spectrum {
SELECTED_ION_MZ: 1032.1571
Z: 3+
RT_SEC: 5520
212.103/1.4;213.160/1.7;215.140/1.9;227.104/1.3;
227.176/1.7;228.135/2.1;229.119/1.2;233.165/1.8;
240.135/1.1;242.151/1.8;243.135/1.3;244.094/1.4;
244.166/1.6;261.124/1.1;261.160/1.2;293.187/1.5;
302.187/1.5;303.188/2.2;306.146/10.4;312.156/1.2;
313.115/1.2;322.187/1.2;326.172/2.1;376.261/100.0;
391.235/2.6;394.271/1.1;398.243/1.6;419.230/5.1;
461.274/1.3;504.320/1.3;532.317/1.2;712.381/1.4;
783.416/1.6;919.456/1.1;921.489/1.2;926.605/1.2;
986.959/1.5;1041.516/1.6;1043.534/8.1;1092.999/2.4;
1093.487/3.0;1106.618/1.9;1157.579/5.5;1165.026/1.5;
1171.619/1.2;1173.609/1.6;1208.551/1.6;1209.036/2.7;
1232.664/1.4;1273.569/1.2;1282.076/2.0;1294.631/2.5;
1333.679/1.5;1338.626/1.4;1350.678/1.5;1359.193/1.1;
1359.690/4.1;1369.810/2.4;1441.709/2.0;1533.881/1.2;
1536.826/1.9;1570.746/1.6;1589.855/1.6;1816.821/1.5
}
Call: TGFIIFAGSPDGVM[Oxidation]DEFHNPYAYNLFR
ID confidence: about even
Runners-up: TGFIIFAGSP[Oxidation]DGVMDEFHNPYAYNLFR, less likely
Precursor neutral mass: 3093.449 Da
Explained peaks, assuming the first: 306.146 (b3); 322.187 (y2); 391.235 (a4); 419.230 (b4); 504.320 (a5); 532.317 (b5); 712.381 (y5); 783.416 (y6); 1043.534 (y8); 1157.579 (y9); 1208.551 (y21(2+)); 1273.569 (b23(2+)); 1282.076 (y22(2+)); 1294.631 (y10); 1338.626 (y23(2+)); 1441.709 (y11); 1570.746 (y12)

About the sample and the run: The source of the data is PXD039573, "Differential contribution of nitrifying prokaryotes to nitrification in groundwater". Peptides were produced with trypsin as the protease. Data were collected with HCD fragmentation on Q Exactive HF.